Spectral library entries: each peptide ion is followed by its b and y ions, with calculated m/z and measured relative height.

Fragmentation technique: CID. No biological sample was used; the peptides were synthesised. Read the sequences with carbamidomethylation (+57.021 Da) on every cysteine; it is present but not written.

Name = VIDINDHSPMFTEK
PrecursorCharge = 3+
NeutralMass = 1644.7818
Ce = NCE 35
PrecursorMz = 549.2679
|Ion m/z|rel_int|annotation|
|-----|-----|-----|
|189.1052|0.01|y3 2+|
|213.1598|0.05|b2|
|276.1554|0.01|y2|
|328.1596|0.02|y5 2+|
|328.1867|0.02|b3|
|376.6860|0.01|y6 2+|
|377.2031|0.01|y3|
|404.2034|0.01|b7 2+|
|420.2020|0.01|y7 2+|
|441.2708|0.01|b4|
|447.7194|0.01|b8 2+|
|488.7315|0.01|y8 2+|
|496.2458|0.01|b9 2+|
|524.2715|0.01|y4|
|546.2449|0.01|y9 2+|
|555.3137|0.01|b5|
|603.2664|0.02|y10 2+|
|635.3002|0.01|b11 2+|
|655.3120|0.01|y5|
|659.8085|0.05|y11 2+|
|670.3406|0.01|b6|
|717.3219|1.00|y12 2+|
|750.3454|0.01|b13 2+|
|752.3647|0.01|y6|
|773.8640|0.10|y13 2+|
|807.3995|0.01|b7|
|839.3968|0.01|y7|
|894.4316|0.01|b8|
|976.4557|0.01|y8|
|991.4843|0.01|b9|
|1091.4827|0.01|y9|
|1205.5255|0.01|y10|
|1370.6409|0.01|b12|
//

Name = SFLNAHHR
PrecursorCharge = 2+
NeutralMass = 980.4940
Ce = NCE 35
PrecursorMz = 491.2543
|Ion m/z|rel_int|annotation|
|-----|-----|-----|
|175.1190|0.33|y1|
|235.1077|0.43|b2|
|260.6406|0.02|y4 2+|
|312.1779|0.56|y2|
|317.6620|0.20|y5 2+|
|348.1918|0.11|b3|
|374.2041|1.00|y6 2+|
|404.1985|0.04|b7 2+|
|447.7383|0.19|y7 2+|
|449.2368|0.49|y3|
|462.2347|0.14|b4|
|520.2739|0.35|y4|
|533.2719|0.12|b5|
|634.3168|0.75|y5|
|670.3307|0.33|b6|
|747.4009|0.46|y6|
|807.3896|0.44|b7|
|894.4693|0.01|y7|
//

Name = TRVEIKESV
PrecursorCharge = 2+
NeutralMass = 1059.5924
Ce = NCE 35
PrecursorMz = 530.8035
|Ion m/z|rel_int|annotation|
|-----|-----|-----|
|205.1183|0.18|y2|
|258.1561|0.11|b2|
|288.1736|0.01|y5 2+|
|300.1792|0.01|b5 2+|
|334.1609|0.05|y3|
|357.2245|0.05|b3|
|364.2267|0.06|b6 2+|
|402.2291|0.02|y7 2+|
|428.7480|0.94|b7 2+|
|462.2558|0.20|y4|
|472.2640|0.77|b8 2+|
|480.2797|0.04|y8 2+|
|486.2671|0.68|b4|
|575.3399|0.24|y5|
|599.3511|0.86|b5|
|704.3825|0.02|y6|
|727.4461|1.00|b6|
|803.4509|0.07|y7|
|856.4887|0.32|b7|
|943.5208|0.01|b8|
|959.5520|0.01|y8|
//